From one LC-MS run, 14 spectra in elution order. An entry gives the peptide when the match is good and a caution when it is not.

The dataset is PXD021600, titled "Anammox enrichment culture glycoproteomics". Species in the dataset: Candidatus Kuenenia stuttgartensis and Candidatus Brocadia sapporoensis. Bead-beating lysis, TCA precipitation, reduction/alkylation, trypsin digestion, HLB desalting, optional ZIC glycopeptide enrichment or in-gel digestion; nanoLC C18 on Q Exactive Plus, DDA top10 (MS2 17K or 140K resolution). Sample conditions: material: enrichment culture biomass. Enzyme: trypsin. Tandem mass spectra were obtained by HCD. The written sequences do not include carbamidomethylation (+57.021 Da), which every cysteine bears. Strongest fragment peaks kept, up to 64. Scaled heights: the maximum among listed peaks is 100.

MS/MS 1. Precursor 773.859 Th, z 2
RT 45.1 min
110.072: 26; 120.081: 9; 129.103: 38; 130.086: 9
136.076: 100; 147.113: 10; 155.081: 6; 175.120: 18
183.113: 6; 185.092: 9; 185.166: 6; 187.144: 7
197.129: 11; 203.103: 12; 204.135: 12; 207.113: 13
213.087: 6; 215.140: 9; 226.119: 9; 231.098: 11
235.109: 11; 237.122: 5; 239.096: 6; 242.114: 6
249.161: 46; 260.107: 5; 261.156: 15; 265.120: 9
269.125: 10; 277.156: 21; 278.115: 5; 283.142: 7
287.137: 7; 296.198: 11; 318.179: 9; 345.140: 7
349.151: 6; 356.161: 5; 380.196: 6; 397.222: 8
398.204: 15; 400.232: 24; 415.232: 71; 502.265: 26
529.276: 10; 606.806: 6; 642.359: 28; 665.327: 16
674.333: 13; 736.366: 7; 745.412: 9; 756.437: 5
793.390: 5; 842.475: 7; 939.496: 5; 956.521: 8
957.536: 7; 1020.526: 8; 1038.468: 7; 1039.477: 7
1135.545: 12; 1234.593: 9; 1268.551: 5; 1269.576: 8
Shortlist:
* LYTENMQYSPGNK isolated at M+2 (0.99)
Molecular formula: C67H101N17O23S; Calculated mass: 1543.6977 Da; Cleavages seen: 9 of 12
What each peak is:
136.076  imm Y
415.232  y4
249.161  a2
129.103  y1-H2O
502.265  y5
277.156  b2
665.327  y6
398.204  y4-NH3
261.156  y2
203.103  internal TE-CO
231.098  internal TE
147.113  y1
269.125  internal PGN
130.086  y1-NH3
185.092  internal SP
265.120  internal YT
318.179  y3
397.222  y4-H2O
345.140  internal TEN
1039.477  y9 isotope
1038.468  y9
155.081  internal PG
213.087  internal TE-H2O
242.114  internal SPG
1268.551  y11
260.107  internal MQ
356.161  internal SPGN
793.390  y7
237.122  internal YT-CO

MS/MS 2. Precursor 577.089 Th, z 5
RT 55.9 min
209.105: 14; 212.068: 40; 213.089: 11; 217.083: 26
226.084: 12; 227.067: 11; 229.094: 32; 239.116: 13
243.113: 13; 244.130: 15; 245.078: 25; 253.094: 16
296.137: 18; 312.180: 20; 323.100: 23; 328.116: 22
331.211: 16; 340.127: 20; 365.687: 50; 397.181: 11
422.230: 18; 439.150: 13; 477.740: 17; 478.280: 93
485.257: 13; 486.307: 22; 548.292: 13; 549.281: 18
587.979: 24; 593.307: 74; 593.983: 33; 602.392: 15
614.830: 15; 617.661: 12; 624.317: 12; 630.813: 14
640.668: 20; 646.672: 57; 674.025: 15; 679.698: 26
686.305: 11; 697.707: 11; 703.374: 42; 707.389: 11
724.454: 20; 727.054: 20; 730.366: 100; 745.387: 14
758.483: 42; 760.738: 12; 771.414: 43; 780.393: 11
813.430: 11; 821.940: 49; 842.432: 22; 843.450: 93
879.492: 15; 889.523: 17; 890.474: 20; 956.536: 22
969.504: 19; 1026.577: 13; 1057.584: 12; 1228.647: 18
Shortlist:
* NNQDETAAVSAHTGAGKGNTIIHDFGVR isolated at M+1 (0.98)
Molecular formula: C120H190N40O43; Calculated mass: 2879.3910 Da; Cleavages seen: 19 of 27
What each peak is:
730.366  y6
478.280  y4
843.450  y7
593.307  y5
646.672  y19 3+
365.687  y6 2+
821.940  y16 2+
771.414  y15 2+
703.374  y21 3+
212.068  b2-NH3
593.983  y17 3+
229.094  b2
679.698  y20 3+
217.083  internal DE-CO
245.078  internal DE
956.536  y8
340.127  b3-NH3
890.474  y17 2+
727.054  y22 3+
969.504  y19 2+
422.230  y7 2+
296.137  internal SAH
1228.647  y11
331.211  y3
253.094  internal HD
614.830  y11 2+
244.130  y6 3+
209.105  internal AH
548.292  y16 3+
239.116  internal HT
1057.584  y9
760.738  y23 3+
617.661  y18 3+
227.067  internal DE-H2O
397.181  internal SAHT
813.430  y16-NH3 2+
707.389  y13 2+

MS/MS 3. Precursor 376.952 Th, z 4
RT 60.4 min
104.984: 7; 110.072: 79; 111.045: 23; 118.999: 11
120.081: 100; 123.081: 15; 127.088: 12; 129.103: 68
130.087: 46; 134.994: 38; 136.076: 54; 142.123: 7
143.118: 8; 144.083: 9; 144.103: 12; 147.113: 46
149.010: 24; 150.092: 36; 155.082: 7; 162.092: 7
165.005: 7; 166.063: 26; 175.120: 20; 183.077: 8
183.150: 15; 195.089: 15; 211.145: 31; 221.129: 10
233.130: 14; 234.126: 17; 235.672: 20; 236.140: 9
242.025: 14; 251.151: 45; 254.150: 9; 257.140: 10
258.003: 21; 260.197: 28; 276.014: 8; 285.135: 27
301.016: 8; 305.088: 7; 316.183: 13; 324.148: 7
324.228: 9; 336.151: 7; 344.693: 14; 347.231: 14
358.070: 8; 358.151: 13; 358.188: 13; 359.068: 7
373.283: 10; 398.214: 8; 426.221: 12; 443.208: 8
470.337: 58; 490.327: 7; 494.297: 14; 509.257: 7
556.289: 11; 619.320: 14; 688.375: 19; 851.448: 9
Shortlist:
* IHFTGPYGHFSLK isolated at M+1 (0.99)
Molecular formula: C73H102N18O17; Calculated mass: 1502.7670 Da; Cleavages seen: 10 of 12
What each peak is:
120.081  imm F
110.072  imm H
129.103  y1-H2O
136.076  imm Y
130.087  y1-NH3
147.113  y1
251.151  b2
260.197  y2
285.135  internal HF
688.375  y6
195.089  internal GH
344.693  y6 2+
494.297  y4
347.231  y3
316.183  y5 2+
358.151  internal YGH
127.088  internal GP-CO
426.221  y7 2+
556.289  b5
257.140  internal HF-CO
851.448  y7
443.208  internal HFTG
398.214  b3
155.082  internal GP

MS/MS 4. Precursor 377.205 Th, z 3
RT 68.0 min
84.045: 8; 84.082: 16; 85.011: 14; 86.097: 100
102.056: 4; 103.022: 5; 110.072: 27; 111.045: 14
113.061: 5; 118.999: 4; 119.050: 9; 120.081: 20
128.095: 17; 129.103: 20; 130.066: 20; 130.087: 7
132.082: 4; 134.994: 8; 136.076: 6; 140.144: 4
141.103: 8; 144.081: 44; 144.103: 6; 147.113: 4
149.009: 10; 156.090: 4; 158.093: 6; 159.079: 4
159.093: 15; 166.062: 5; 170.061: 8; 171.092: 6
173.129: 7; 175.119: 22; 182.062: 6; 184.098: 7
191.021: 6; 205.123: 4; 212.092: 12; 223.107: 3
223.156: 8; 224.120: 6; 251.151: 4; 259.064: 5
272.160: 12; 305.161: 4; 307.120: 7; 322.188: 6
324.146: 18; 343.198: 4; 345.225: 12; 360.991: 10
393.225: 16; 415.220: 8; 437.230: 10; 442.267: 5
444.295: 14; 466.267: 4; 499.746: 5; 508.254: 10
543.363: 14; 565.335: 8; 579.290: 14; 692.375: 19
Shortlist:
* LWHIADAFR isolated at M+1 (0.99)
Molecular formula: C54H77N15O12; Calculated mass: 1127.5876 Da; Cleavages seen: 7 of 8
What each peak is:
86.097  imm L/I
110.072  imm H
175.119  y1
120.081  imm F
692.375  y6
393.225  y3
159.093  imm W
579.290  y5
437.230  b3
508.254  y4
415.220  y7 2+
158.093  y1-NH3
322.188  y2
499.746  y8-NH3 2+
305.161  y2-NH3

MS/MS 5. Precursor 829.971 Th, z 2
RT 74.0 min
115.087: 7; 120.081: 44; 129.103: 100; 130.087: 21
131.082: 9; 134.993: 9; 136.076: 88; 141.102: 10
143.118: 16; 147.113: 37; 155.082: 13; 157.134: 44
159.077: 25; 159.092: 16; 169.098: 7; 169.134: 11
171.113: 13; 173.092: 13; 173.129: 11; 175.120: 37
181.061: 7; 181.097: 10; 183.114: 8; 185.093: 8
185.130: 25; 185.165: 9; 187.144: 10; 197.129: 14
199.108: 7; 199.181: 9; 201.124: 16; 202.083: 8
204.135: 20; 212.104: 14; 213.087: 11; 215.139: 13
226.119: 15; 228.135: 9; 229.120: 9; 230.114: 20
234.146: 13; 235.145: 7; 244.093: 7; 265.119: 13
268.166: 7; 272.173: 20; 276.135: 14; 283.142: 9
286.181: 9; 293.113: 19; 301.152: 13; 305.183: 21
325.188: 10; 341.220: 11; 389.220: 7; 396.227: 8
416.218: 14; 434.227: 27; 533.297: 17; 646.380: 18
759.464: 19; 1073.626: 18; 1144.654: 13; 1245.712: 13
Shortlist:
* ALTGATASNIILVETGK (0.99)
Molecular formula: C72H127N19O25; Calculated mass: 1657.9251 Da; Cleavages seen: 12 of 16
What each peak is:
129.103  y1-H2O
157.134  a2
147.113  y1
434.227  y4
185.130  b2
305.183  y3
130.087  y1-NH3
230.114  internal TGA
204.135  y2
759.464  y7
646.380  y6
1073.626  y10
533.297  y5
416.218  y4-H2O
212.104  internal TGA-H2O
1144.654  y11
301.152  internal GATA
1245.712  y12
341.220  internal NII
325.188  b4-H2O
286.181  b3
396.227  b5-H2O
268.166  b3-H2O

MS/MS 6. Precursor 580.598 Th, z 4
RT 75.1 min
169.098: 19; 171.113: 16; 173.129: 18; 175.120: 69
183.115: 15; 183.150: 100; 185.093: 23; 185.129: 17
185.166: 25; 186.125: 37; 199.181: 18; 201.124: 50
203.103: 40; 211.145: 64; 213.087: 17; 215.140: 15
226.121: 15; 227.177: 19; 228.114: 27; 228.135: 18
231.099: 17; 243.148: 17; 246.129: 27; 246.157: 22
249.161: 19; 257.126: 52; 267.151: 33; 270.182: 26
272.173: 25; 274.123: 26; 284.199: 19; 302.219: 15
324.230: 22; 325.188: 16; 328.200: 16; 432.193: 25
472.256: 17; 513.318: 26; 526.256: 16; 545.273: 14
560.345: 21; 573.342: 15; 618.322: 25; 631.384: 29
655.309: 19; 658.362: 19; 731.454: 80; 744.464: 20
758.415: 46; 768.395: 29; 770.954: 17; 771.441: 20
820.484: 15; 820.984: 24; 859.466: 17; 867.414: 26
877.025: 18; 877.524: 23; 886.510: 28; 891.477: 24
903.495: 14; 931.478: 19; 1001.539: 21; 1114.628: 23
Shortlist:
* AANVPIIVAINKIDKPSANTLR isolated at M+1 (0.90)
Molecular formula: C103H180N30O30; Calculated mass: 2317.3482 Da; Cleavages seen: 9 of 21
What each peak is:
175.120  y1
257.126  b3
758.415  y7
186.125  y3-H2O 2+
886.510  y8
820.984  y15 2+ isotope
877.524  y16 2+ isotope
1114.628  y10
324.230  internal PII
1001.539  y9
284.199  internal IVA
877.025  y16 2+
243.148  y4-H2O 2+
770.954  y14 2+
820.484  y15 2+

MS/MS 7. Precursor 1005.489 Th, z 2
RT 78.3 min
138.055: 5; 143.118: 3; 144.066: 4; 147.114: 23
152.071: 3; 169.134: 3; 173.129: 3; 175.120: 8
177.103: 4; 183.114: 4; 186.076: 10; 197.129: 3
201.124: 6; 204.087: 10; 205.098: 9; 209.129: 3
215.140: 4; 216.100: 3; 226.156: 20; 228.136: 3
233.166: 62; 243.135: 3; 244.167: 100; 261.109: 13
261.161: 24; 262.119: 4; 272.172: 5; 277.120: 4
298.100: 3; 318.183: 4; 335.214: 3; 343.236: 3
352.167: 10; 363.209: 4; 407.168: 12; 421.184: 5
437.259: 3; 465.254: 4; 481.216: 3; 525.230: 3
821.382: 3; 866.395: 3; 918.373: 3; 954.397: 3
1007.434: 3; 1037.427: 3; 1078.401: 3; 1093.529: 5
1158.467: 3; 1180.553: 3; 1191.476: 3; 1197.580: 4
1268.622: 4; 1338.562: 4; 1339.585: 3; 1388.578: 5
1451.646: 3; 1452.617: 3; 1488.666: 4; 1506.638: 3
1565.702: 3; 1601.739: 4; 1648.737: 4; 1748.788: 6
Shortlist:
* FIFGFEADNHCINTVPK isolated at M+1 (0.99)
Molecular formula: C92H133N23O26S; Calculated mass: 2007.9513 Da; Cleavages seen: 11 of 16
What each peak is:
244.167  y2
233.166  a2
261.161  b2
147.114  y1
226.156  y2-H2O
352.167  internal FGF
205.098  internal FG
201.124  internal TV
1648.737  b14-H2O
1338.562  b11
318.183  internal IFG
177.103  internal FG-CO
277.120  internal FE
183.114  internal TV-H2O
1197.580  y10
465.254  b4
1601.739  y14
1268.622  y11
525.230  internal NHCI
1451.646  b12
216.100  internal NT
1180.553  y10-NH3
228.136  internal IN
197.129  internal VP
173.129  internal TV-CO
1565.702  b13
298.100  internal HC
437.259  a4
343.236  y3
169.134  internal VP-CO
866.395  y15-NH3 2+

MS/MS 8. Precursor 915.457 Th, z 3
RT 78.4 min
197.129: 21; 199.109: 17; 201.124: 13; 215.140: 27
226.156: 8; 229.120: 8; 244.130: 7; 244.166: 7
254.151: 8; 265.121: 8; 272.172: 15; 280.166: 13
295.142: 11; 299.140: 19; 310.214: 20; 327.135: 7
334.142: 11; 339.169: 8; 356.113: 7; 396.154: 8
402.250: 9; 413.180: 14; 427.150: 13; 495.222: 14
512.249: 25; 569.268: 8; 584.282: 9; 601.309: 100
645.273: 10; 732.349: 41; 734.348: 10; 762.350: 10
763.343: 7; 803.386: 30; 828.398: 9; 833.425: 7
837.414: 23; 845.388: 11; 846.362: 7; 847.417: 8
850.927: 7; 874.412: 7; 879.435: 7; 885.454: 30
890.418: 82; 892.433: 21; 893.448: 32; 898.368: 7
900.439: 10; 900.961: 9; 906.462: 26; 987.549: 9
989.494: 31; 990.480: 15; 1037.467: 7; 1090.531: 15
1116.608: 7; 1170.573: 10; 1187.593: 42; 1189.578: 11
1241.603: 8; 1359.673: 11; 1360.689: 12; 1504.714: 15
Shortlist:
* ITIPSNNVSYTYSNPTVSAMPSQNR isolated at M+3 (0.85)
Molecular formula: C117H185N33O41S; Calculated mass: 2740.3126 Da; Cleavages seen: 8 of 24
What each peak is:
601.309  y5
890.418  y8
1187.593  y11
732.349  y6
989.494  y9
803.386  y7
215.140  b2
512.249  internal PSNNV
197.129  b2-H2O
310.214  b3-H2O
199.109  internal PT
1090.531  y10
413.180  internal PSNN
201.124  internal TV
1170.573  y11-NH3
584.282  y5-NH3
265.121  internal YT

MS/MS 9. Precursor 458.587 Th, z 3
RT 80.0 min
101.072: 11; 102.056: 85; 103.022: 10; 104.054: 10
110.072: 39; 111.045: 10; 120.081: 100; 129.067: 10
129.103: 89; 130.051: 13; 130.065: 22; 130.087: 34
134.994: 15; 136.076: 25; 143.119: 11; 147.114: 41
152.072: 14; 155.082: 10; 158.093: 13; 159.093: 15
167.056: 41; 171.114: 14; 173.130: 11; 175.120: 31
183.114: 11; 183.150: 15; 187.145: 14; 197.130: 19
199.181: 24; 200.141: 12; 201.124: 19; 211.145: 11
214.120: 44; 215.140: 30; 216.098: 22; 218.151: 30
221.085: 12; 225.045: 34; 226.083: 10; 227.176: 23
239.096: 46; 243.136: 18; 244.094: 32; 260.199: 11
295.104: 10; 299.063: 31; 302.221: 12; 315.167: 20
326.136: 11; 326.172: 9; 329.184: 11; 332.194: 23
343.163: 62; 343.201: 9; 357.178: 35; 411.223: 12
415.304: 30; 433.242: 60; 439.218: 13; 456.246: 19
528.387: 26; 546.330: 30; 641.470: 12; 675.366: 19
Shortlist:
* VNELLEELTNAK isolated at M+1 (0.99)
Molecular formula: C59H101N15O22; Calculated mass: 1371.7246 Da; Cleavages seen: 9 of 11
What each peak is:
129.103  y1-H2O
102.056  imm E
343.163  b3
433.242  y4
214.120  b2
147.114  y1
357.178  internal NEL
130.087  y1-NH3
546.330  y5
218.151  y2
332.194  y3
315.167  a3
201.124  y2-NH3
456.246  b4
675.366  y6
439.218  b4-NH3
200.141  y2-H2O
329.184  y6-H2O 2+
326.136  b3-NH3

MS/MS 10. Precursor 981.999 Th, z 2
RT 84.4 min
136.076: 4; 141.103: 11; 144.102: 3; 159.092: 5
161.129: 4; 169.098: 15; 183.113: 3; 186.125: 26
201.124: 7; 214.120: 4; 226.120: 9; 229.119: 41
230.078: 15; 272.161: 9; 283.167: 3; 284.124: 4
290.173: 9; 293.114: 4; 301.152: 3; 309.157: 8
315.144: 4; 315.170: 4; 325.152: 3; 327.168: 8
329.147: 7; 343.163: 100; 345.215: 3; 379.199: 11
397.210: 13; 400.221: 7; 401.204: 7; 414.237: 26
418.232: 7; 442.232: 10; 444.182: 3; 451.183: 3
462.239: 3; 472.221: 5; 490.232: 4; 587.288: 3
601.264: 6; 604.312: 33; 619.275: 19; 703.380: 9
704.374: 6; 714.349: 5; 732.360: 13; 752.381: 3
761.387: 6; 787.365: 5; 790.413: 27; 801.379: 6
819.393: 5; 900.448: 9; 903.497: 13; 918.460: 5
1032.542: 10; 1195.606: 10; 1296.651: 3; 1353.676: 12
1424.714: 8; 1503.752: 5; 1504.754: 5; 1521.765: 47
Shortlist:
* IDNVPAGTYEISVWQEK[Methyl] (0.50)
* IDNVPAGTYEISVWQE[Methyl]K (0.35)
These differ only in where the modification sits.
What each peak is for the leading candidate:
343.163  b3
1521.765  y13
229.119  b2
604.312  y4
790.413  y6
414.237  a4
186.125  internal NV-CO
619.275  internal PAGTYE
230.078  internal DN
169.098  internal PA
903.497  y7
1353.676  y11
141.103  internal PA-CO
442.232  b4
1195.606  y9
1032.542  y8
290.173  y2
226.120  internal PAG
703.380  y5
272.161  y2-H2O
327.168  internal PAGT
1424.714  y12
201.124  a2
329.147  internal DNV
418.232  y3
401.204  y3-NH3
400.221  y3-H2O
761.387  y13 2+
1504.754  y13-H2O isotope
159.092  imm W
1503.752  y13-H2O
214.120  internal NV
136.076  imm Y
315.144  internal WQ
490.232  internal PAGTY
293.114  internal YE
315.170  a3
161.129  y1
325.152  b3-H2O
587.288  y4-NH3
1296.651  y10
144.102  y1-NH3
752.381  y13-H2O 2+
451.183  internal GTYE

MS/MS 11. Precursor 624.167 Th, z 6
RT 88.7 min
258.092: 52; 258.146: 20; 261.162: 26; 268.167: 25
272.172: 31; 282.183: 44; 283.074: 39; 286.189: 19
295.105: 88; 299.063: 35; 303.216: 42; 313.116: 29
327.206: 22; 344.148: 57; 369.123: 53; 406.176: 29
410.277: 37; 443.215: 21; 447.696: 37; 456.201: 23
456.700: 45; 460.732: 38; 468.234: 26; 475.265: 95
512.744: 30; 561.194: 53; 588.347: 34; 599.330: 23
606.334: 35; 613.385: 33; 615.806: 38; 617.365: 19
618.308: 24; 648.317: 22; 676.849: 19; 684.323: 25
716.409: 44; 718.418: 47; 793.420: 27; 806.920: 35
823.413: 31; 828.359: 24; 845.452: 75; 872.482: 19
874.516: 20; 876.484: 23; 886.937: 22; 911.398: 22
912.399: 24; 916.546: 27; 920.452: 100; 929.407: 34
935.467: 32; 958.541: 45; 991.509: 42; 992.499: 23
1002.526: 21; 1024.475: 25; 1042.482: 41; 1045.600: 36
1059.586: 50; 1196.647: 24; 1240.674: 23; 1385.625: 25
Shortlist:
* EKPVAGPYDAIVKPIAFAPCTSDIHTIEGAIGDRK isolated at M+3 (0.90)
Molecular formula: C167H266N44O51S; Calculated mass: 3735.9294 Da; Cleavages seen: 13 of 34
What each peak is:
475.265  y4
845.452  y8
1059.586  y10
958.541  y9
716.409  y7
282.183  internal PIA
303.216  y2
410.277  internal KPIA
806.920  y15 2+
588.347  y5
935.467  y17 2+
268.167  internal PVA
1196.647  y11
1240.674  b12
886.937  y16 2+
327.206  a3
258.146  b2
286.189  y2-NH3

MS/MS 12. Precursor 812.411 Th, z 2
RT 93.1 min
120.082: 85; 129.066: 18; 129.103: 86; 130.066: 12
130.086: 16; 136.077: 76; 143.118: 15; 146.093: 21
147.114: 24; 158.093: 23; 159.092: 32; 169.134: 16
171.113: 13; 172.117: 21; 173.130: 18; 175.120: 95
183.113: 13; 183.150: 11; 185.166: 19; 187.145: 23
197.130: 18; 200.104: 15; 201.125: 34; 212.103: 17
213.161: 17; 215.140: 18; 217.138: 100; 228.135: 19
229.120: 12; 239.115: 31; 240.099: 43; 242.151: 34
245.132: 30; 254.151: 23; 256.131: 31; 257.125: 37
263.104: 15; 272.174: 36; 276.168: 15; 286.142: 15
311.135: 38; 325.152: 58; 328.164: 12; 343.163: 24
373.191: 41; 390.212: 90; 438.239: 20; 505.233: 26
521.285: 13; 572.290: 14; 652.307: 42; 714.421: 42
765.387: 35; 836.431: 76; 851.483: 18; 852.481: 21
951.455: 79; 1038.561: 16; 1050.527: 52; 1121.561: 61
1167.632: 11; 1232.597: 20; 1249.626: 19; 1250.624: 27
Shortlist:
* MLQQAVDALFDNTR isolated at M+2 (0.99)
Molecular formula: C69H112N20O23S; Calculated mass: 1620.7930 Da; Cleavages seen: 12 of 13
What each peak is:
217.138  a2
175.120  y1
390.212  y3
120.082  imm F
951.455  y8
836.431  y7
1121.561  y10
1050.527  y9
652.307  y5
373.191  b3
257.125  internal QQ
765.387  y6
242.151  internal LQ
245.132  b2
1250.624  y11 isotope
505.233  y4
158.093  y1-NH3
1232.597  b11
1249.626  y11
276.168  y2
143.118  internal AV-CO
286.142  internal AVD
263.104  internal FD
200.104  internal QA
572.290  b5
171.113  internal AV
328.164  internal QQA

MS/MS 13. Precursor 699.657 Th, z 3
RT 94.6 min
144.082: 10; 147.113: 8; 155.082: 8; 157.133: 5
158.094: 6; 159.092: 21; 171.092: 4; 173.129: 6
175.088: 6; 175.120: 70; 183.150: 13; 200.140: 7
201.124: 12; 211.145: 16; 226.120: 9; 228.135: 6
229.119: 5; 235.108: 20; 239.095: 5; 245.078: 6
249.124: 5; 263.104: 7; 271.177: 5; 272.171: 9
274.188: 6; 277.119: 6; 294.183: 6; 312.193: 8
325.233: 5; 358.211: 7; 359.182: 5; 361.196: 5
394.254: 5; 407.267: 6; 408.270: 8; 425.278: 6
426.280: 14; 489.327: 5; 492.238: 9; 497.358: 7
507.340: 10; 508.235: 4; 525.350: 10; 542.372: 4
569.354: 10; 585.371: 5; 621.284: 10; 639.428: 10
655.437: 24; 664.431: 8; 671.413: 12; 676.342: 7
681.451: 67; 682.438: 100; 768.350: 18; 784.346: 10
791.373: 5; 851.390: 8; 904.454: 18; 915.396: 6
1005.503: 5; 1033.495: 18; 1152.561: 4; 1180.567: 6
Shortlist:
* LYRENLDEFM[Oxidation]FEMWR isolated at M+2 (0.98)
Molecular formula: C95H135N23O27S2; Calculated mass: 2093.9339 Da; Cleavages seen: 9 of 14
What each peak is:
175.120  y1
159.092  imm W
904.454  b7
1033.495  b8
768.350  y5
621.284  y4
492.238  y3
851.390  y6-CH4SO
676.342  b5
1180.567  b9
915.396  y6
158.094  y1-NH3
361.196  y2
1005.503  a8

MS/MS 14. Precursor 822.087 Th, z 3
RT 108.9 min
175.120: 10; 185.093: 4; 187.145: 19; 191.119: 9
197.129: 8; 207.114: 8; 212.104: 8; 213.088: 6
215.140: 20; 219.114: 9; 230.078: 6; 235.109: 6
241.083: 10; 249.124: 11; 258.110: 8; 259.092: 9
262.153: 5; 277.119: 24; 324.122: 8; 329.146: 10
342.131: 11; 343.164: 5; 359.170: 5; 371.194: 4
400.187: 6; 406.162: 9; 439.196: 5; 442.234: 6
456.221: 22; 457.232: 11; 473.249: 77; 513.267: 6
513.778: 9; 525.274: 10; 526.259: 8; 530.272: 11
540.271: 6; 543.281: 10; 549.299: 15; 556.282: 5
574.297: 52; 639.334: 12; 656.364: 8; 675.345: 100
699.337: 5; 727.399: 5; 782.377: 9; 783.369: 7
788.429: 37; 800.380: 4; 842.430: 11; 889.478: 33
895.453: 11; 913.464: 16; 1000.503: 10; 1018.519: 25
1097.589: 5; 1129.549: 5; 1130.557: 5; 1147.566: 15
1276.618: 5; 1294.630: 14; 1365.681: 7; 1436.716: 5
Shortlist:
* ITIDNVADAIAAFEETLTTPNSR isolated at M+2 (0.99)
Molecular formula: C106H172N28O39; Calculated mass: 2461.2336 Da; Cleavages seen: 17 of 22
What each peak is:
675.345  y6
473.249  y4
574.297  y5
788.429  y7
889.478  y8
1018.519  y9
277.119  internal FE
456.221  y4-NH3
215.140  b2
187.145  a2
913.464  b9
1147.566  y10
1294.630  y11
639.334  b6-NH3
249.124  internal FE-CO
842.430  b8
895.453  b9-H2O
1000.503  y9-H2O
241.083  internal EE-H2O
329.146  internal DNV
175.120  y1
259.092  internal EE
406.162  internal FEE
191.119  internal AF-CO
219.114  internal AF
258.110  internal ADA
197.129  b2-H2O
656.364  b6
212.104  internal PN
1365.681  y12
442.234  internal IDNV
230.078  internal DN
540.271  b5-NH3
400.187  internal DNVA
1097.589  b11
359.170  y3-NH3
1130.557  y10-H2O isotope
1276.618  y11-H2O
262.153  y2
343.164  internal IDN
1436.716  y13
556.282  y5-H2O
1129.549  y10-H2O
727.399  b7
371.194  internal ADAI